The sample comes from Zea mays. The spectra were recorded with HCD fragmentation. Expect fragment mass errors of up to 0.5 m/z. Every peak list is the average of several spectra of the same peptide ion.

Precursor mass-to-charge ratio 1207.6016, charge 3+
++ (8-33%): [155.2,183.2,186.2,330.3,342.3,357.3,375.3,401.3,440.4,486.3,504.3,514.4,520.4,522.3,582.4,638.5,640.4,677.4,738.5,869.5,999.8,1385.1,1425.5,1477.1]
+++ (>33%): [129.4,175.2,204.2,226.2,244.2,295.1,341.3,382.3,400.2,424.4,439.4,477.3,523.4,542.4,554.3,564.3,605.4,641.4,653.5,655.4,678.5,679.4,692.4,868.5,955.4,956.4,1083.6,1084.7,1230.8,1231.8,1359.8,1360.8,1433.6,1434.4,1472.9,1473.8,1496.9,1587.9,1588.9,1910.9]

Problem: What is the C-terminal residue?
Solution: Lysine [K].

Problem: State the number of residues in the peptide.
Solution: Its length is 34 residues.

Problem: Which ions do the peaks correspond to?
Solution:
  204.2 y2
  341.3 y3
  440.4 y4
  554.3 y5
  653.5 y6
  868.5 y8
  1083.6 y10
  542.4 y10 2+
  1230.8 y11
  1359.8 y12
  1472.9 y13
  1587.9 y14
  956.4 y17 2+
  999.8 y18 2+
  1385.1 y26 2+
  1433.6 y27 2+
  1477.1 y28 2+
  175.2 b2
  375.3 b4
  522.3 b5
  186.2 y2-H2O
  244.2 b3-H2O
  357.3 b4-H2O
  504.3 b5-H2O
  869.5 y8 iso1
  1084.7 y10 iso1
  1231.8 y11 iso1
  1360.8 y12 iso1
  1473.8 y13 iso1
  1588.9 y14 iso1

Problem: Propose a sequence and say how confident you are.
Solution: {"SSSLM[Oxidation]FSPGSISVNVNSPLLDLEFSQSQVNVHGK": 0.99}